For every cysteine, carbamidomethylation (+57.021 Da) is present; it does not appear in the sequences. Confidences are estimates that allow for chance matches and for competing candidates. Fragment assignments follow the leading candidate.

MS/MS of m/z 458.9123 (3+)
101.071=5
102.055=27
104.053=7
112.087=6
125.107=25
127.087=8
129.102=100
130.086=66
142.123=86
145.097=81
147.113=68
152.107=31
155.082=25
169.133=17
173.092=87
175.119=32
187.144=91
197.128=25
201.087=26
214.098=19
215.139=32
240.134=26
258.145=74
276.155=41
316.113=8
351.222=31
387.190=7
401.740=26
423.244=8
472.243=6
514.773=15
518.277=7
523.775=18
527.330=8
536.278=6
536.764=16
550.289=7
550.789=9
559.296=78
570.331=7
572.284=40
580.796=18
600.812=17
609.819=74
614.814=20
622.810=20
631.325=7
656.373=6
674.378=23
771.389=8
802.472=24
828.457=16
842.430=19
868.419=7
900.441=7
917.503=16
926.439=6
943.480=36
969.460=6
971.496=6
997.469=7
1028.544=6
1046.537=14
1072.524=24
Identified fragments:
102.055 imm. E
112.087 imm. R-NH3
129.102 a1
130.086 y1-NH3
145.097 internal-TA-CO
147.113 y1
155.082 internal-TA-H2O
173.092 internal-TA
201.087 internal-AE
240.134 b2-H2O
258.145 b2
276.155 y2
316.113 internal-AED
387.190 y3-H2O
401.740 y6²⁺
514.773 y8-H2O²⁺
518.277 y4
523.775 y8²⁺
527.330 internal-KRIE
550.289 b9²⁺
550.789 y9-NH3²⁺
559.296 y9²⁺
600.812 y10-H2O²⁺
609.819 y10²⁺
614.814 b10²⁺
656.373 y5-H2O
674.378 y5
802.472 y6
917.503 y7
1028.544 y8-H2O
1046.537 y8
Best match: [Carbamyl]-LTAEDKRIEEK
Posterior probability: 0.85
Elemental formula: C57H99N17O22 | Theoretical neutral mass: 1373.7151 Da | Precursor error: +0.0 ppm | Intensity explained: 60% | Neutral mass: 1373.715 Da

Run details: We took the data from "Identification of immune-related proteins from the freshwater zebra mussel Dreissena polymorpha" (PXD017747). Source organism: Dreissena polymorpha. Proteins were subjected to digestion with trypsin. Instrument: Q Exactive HF.